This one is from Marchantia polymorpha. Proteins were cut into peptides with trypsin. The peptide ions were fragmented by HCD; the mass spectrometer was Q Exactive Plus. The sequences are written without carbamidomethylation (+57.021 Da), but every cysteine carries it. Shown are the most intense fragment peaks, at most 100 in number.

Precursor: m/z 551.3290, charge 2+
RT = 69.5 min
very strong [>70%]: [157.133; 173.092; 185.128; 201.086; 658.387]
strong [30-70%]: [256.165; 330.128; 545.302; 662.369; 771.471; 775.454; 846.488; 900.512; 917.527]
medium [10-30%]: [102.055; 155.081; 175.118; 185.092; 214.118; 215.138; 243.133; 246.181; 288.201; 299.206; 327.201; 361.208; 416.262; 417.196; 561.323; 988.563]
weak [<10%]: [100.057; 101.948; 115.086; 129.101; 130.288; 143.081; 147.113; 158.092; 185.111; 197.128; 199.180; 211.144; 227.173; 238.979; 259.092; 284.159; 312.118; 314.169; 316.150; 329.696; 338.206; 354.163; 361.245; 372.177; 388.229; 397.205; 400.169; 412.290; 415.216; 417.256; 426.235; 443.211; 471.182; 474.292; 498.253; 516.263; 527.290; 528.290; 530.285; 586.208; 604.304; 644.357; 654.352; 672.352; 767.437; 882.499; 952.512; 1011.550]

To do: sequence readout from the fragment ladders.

The uncharged mass of the precursor at m/z 551.3290 (2+) is 1100.643 Da.

y series from the C-terminal end, starting value H2O + H+ (19.018):
y1 147.113: +128.095 = K
y2 246.181: +99.068 = V
y3 361.208: +115.027 = D
y4 474.292: +113.084 = L/I
y5 561.323: +87.031 = S
y6 662.369: +101.046 = T
y7 775.454: +113.085 = L/I
y8 846.488: +71.034 = A
y9 917.527: +71.039 = A
y10 988.563: +71.036 = A
End of the y ladder to MH+: 113.09 = L/I

Reading the b ions from the N-terminus, with a proton (1.007) as the start:
b2 185.128: +184.121 = perhaps A + L/I (order unknown)
b3 256.165: +71.037 = A
b4 327.201: +71.036 = A

Matched peptide: LAAAITSLDVK. Calculated mass: 1100.644 Da. Note that the steps do not separate L from I.

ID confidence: 99%
Explained peaks: y(1) 147.113 | y(2) 246.181 | y(3) 361.208 | y(4) 474.292 | y(5) 561.323 | y(6) 662.369 | y(7) 775.454 | y(7)++ 388.229 | y(8) 846.488 | y(9) 917.527 | y(10) 988.563 | b(2) 185.128 | b(3) 256.165 | b(4) 327.201 | y(1)-H2O 129.101 | y(6)-H2O 644.357 | a(2) 157.133 | a(4) 299.206 | AA-CO internal 115.086 | AA internal 143.081 | IT-H2O internal 197.128 | AAA internal 214.118 | IT internal 215.138 | SLD internal 316.150 | SLDV internal 415.216 | TSLD internal 417.196
Likely interfering peptide: AEELLEQLR (2+, m/z 550.80): y(1) 175.118 | b(2) 201.086 | y(2) 288.201 | b(3) 330.128 | y(3) 416.262 | b(4) 443.211 | y(4) 545.302 | y(5) 658.387 | y(6) 771.471 | y(7) 900.512